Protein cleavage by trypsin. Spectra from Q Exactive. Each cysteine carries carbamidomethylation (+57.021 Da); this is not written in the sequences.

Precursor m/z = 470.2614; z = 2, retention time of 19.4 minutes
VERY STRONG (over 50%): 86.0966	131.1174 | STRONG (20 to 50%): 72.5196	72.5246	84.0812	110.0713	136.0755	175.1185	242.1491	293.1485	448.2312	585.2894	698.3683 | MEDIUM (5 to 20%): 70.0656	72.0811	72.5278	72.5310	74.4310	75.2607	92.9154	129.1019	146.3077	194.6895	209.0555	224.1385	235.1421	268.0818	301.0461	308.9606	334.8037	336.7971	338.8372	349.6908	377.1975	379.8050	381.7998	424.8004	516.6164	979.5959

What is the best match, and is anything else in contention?
LQLHAMAR
Match probability: 99%
Other possibilities: -

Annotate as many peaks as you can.
86.0966,imm(L/I)
110.0713,imm(H)
175.1185,y1
224.1385,b2-H2O
242.1491,b2
293.1485,y5++
349.6908,y6++
377.1975,y3
448.2312,y4
585.2894,y5
698.3683,y6

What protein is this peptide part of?
Peptidase C14 caspase domain-containing protein (NITMOv2_3684, A0A0K2GGK9), residues 136 to 143.

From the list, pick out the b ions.
b2.